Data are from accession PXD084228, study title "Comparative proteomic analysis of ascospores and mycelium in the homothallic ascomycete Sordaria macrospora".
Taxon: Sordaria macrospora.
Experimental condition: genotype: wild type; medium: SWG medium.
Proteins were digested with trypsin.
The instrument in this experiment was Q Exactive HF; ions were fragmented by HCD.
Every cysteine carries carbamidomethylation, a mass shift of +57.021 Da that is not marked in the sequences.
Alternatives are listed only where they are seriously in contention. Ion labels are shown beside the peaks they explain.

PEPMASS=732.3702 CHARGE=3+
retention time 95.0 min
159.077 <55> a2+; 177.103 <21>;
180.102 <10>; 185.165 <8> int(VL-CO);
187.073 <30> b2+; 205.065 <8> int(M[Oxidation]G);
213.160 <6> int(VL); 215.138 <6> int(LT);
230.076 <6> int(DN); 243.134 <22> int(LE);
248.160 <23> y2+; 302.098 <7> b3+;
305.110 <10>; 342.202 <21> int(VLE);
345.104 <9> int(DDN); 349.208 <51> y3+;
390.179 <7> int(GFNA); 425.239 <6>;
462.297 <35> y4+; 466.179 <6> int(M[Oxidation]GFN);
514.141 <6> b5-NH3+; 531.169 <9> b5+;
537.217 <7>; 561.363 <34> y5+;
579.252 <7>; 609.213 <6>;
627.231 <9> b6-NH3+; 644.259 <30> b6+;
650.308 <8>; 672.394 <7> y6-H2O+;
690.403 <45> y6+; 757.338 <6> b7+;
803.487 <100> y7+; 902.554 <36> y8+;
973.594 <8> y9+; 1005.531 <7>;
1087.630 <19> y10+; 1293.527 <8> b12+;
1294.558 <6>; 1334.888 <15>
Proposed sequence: DADDNLLM[Oxidation]GFNAVLEVLTTK
Confidence in the match: 0.99
PTMs: oxidation on M8
Monoisotopic mass: 2194.0828 Da
Error: +2.7 ppm
Explained intensity: 86%
Bonds covered: 14 of 19
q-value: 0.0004
Protein: Protein transport protein SEC23 (SMACR_04008, A0A8S8ZPE0)
Measured neutral mass: 2194.089 Da